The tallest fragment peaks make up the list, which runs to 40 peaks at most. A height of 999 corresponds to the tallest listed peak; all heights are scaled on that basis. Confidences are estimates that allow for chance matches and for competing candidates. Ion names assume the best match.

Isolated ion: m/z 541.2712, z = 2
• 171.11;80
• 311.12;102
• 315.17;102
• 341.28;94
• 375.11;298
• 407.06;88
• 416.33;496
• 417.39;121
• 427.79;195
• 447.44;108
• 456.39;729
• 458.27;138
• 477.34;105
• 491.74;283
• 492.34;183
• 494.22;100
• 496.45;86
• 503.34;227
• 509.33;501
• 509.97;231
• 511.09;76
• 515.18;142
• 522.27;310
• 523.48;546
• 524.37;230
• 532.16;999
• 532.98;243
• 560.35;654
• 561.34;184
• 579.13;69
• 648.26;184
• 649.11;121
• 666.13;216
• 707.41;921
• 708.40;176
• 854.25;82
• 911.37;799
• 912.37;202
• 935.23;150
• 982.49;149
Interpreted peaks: y4 416.33, y5 +S 503.34, y6 +G 560.35, y7 +F 707.41, y8++ +M(+15.99) 427.79, y9 +G 911.37, y9++ 456.39, y10 +A 982.49, y10++ 491.74, b2 +VA 171.11, b4 +GM(+15.99) 375.11, b5 +F 522.27, b6 +G 579.13, y9-H2O++ 447.44, b7-H2O 648.26, a5 494.22, precursor-H2O++ 532.16, y4 isotope 417.39, y6 isotope 561.34, y7 isotope 708.40, y9 isotope 912.37
Top candidate: VAGM(+15.99)FGSPATK
Conf.: 99%
Modifications: oxidation on M4
Formula: C47H76N12O15S
Monoisotopic mass: 1080.5274 Da
Mass error: +0.4 ppm
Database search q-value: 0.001
Source protein: Uncharacterized protein (SAMN02745229_04003, A0A1M6G0C2)
Location: 89-99
Species: Butyrivibrio fibrisolvens
Observed mass: 1080.528 Da
Stretches of unproven order: P8-K11

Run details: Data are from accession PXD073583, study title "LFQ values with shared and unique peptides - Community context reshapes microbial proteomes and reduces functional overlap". Sample details: medium: YCFA medium. The digest was prepared with trypsin. MS2 fragmentation method: CID. The fragment scans are low resolution (about ±0.5 m/z).